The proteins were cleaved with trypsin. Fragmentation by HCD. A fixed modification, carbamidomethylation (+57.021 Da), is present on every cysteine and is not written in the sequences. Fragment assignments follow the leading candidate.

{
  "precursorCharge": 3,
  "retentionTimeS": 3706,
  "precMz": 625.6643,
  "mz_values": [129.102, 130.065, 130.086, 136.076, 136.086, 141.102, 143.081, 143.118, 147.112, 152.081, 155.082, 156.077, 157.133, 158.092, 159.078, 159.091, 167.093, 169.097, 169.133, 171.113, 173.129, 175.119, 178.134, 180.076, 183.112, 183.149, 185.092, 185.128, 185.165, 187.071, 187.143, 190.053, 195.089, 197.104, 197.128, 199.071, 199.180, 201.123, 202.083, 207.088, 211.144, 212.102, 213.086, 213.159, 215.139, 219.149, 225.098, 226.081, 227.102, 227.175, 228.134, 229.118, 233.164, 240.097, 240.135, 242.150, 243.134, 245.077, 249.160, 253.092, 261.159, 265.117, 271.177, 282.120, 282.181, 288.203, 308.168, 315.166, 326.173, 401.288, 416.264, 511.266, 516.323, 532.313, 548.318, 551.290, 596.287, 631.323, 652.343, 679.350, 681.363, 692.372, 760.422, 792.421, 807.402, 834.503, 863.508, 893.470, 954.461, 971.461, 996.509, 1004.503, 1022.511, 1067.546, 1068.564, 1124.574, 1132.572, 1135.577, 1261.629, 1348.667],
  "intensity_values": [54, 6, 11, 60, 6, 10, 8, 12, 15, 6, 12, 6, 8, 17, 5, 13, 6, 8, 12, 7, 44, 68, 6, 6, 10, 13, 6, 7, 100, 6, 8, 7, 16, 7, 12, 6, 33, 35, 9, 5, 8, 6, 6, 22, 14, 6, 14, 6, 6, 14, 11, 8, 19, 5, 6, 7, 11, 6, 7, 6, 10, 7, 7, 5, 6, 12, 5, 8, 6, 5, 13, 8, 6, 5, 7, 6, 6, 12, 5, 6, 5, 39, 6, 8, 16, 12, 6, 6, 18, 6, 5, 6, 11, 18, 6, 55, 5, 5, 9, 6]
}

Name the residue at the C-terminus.
Residue: arginine (R).

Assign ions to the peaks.
y1 at 175.12, y2 at 288.20, y3 at 416.26, y5 at 692.37, y6 at 807.40, y7 at 954.46, y8 at 1067.55, y9 at 1124.57, y10 at 1261.63, y10++ at 631.32, y11 at 1348.67, b2 at 213.16, b10 at 1068.56, y1-NH3 at 158.09, y2-NH3 at 271.18, b3-H2O at 282.18, a2 at 185.17, internal SHG at 282.12, internal SLN at 315.17

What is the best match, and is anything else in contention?
VISLNSHGLFDFEQLR (0.99)

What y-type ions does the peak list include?
y1, y2, y3, y5, y6, y7, y8, y9, y10 and y11.

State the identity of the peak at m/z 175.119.
The peak at m/z 175.119 belongs to y1, i.e. the last residue (R), charge 1+.

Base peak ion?
The ion a2 accounts for m/z 185.165: the first 2 residues (VI), charge 1+, minus CO.